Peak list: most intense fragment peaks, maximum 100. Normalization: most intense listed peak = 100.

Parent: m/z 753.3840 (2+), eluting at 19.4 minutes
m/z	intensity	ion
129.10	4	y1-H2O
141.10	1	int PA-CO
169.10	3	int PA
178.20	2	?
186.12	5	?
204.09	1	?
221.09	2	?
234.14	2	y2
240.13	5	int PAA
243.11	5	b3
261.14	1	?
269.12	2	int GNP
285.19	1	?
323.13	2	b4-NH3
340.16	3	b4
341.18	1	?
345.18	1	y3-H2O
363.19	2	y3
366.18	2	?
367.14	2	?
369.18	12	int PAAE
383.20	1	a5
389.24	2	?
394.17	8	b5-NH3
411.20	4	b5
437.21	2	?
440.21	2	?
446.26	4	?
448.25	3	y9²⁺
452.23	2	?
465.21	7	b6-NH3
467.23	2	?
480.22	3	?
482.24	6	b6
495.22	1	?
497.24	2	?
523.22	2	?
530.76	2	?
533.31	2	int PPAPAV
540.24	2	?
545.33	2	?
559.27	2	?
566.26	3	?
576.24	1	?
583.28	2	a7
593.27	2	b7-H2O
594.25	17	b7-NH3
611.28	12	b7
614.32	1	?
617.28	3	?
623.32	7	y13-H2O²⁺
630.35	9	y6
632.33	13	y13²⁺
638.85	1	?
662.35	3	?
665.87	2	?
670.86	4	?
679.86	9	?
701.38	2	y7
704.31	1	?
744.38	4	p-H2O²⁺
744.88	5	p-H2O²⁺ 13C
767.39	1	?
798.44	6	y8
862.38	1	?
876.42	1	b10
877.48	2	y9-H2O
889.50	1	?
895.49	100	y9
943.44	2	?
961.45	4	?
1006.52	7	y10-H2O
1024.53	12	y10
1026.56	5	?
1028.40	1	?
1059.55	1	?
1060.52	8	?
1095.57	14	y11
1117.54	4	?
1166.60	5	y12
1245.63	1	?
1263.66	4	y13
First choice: AGNPAAEPPAPAVESK
Certainty: 0.99
PTMs: none
Elemental formula: C65H104N18O23
Share of listed intensity explained: 74%
Bonds covered: 10 of 15
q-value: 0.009
Species: Physcomitrium patens

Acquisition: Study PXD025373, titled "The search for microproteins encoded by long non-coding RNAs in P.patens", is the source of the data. Origin (species): Physcomitrium patens. Peptidomic mass spectrometry of the moss Physcomitrella patens was used to validate translation of small open reading frames predicted in long non-coding RNAs. The sample: material: gametophore; extract: endogenous peptides. Protease digestion: not performed. Acquisition: HCD on Q Exactive HF.